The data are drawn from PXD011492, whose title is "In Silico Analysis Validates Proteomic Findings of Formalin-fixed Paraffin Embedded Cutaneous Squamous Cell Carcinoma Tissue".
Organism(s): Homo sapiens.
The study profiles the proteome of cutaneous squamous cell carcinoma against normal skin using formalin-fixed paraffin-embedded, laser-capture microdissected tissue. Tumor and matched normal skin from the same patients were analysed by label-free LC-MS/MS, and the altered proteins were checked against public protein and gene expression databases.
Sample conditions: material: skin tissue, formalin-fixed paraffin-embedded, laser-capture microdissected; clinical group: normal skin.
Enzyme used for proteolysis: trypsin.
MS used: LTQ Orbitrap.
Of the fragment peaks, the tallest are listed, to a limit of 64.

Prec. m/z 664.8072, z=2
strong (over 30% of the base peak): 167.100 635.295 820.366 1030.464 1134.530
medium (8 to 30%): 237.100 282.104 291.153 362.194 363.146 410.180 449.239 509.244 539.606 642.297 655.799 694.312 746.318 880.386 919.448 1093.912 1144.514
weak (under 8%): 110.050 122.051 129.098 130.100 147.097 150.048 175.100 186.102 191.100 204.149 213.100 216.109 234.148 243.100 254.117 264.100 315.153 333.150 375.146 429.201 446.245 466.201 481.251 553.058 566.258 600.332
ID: [+57.0215]-HSQVGQGESAGSK
How sure: tentative
Not ruled out: H[+57.0215]SQVGQGESAGSK (speculative)
Same sequence; the site is what is uncertain.
Protein: Filaggrin (FLG, P20930); Residues: 1573-1585
Ions assigned, taking the likeliest candidate: 234.15 (y2), 449.24 (y5), 635.30 (y7), 820.37 (y9), 919.45 (y10), 1134.53 (y12), 410.18 (b3), 509.24 (b4), 566.26 (b5), 694.31 (b6), 880.39 (b8), 746.32 (y8-17), 1030.46 (y11-17), 481.25 (a4), 655.80 (precursor-18^2+)